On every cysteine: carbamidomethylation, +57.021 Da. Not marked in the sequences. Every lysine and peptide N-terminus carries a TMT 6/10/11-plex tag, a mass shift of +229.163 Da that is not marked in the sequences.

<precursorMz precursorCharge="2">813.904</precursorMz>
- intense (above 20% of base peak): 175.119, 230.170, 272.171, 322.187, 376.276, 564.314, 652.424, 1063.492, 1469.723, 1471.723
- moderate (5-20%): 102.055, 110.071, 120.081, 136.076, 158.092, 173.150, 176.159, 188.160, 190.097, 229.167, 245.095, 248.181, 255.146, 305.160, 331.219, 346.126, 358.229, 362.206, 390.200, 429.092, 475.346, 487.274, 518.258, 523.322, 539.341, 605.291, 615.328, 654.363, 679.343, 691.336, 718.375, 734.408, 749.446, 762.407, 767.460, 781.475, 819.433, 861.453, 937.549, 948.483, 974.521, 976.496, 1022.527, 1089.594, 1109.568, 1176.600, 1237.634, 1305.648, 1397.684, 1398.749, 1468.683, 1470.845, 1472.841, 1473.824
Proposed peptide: CQSLTEDLEFR
Conf.: secure, 99%
Modifications: only the fixed ones
Elemental formula: C66[13C]4H112N17[15N]O24S
Share of listed intensity explained: 46%
Residues the ladder does not order: T5-E6, L8-E9
Peaks accounted for: 102.055 = Imm-E, 120.081 = Imm-F, 158.092 = y1-17, 175.119 = y1, 230.170 = intact tag, 305.160 = y2-17, 322.187 = y2, 346.126 = TED internal, 362.206 = a1, 390.200 = b1, 518.258 = b2, 564.314 = y4, 605.291 = b3, 679.343 = y5, 718.375 = b4, 1063.492 = b7

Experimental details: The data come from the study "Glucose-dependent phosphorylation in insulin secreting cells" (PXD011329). Source species: Rattus norvegicus. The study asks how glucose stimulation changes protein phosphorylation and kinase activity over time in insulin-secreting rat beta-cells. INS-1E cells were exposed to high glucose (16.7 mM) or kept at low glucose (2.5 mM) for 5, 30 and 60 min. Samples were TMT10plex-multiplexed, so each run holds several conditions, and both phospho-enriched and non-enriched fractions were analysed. Conditions of this sample: strain: INS-1E; material: cell lysate; medium: Krebs-Ringer bicarbonate HEPES buffer; multiplexed conditions: high glucose 16.7 mM and low glucose 2.5 mM at 5, 30 and 60 min. Protein digestion was performed with trypsin. What were the spectra measured on? LTQ Orbitrap Elite.